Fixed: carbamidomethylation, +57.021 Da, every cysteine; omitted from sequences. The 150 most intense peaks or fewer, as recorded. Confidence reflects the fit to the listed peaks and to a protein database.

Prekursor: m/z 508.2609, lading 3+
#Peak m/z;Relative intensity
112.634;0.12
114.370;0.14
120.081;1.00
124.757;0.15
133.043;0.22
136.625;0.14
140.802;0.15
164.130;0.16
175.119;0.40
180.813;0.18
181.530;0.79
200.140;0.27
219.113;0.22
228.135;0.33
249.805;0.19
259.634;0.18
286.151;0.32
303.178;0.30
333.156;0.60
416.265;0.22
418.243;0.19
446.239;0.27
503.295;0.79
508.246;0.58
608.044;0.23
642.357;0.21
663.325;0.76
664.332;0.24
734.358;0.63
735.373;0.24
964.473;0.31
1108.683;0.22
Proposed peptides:
1. FANILTEACSLQR (99%)
Modifications: only the fixed ones; Formula: C65H107N19O21S; Precursor mass error: -0.1 ppm; Share of listed intensity explained: 65%; Cleavages seen: 9 of 12; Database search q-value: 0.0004
Ion assignments: 120.081 is immonium F | 133.043 is immonium C(cam) | 175.119 is y1 | 200.140 is internal-NI-CO | 219.113 is b2 | 228.135 is internal-NI | 286.151 is y2-NH3 | 303.178 is y2 | 333.156 is b3 | 416.265 is y3 | 418.243 is a4 | 446.239 is b4 | 503.295 is y4 | 642.357 is b6-H2O | 663.325 is y5 | 664.332 is y5 iso1 | 734.358 is y6

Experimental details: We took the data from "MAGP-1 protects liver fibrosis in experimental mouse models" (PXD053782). Source species: Mus musculus. Sample conditions: material: liver extracellular matrix scaffold; genotype: wild type (Mfap2+/+ littermate); treatment: carbon tetrachloride (CCl4) injection; time: 8 weeks of CCl4; extract: decellularized insoluble matrix, in-solution digest. Digestion was done with trypsin. For these measurements the instrument was LTQ Orbitrap Elite and fragmentation was done by HCD.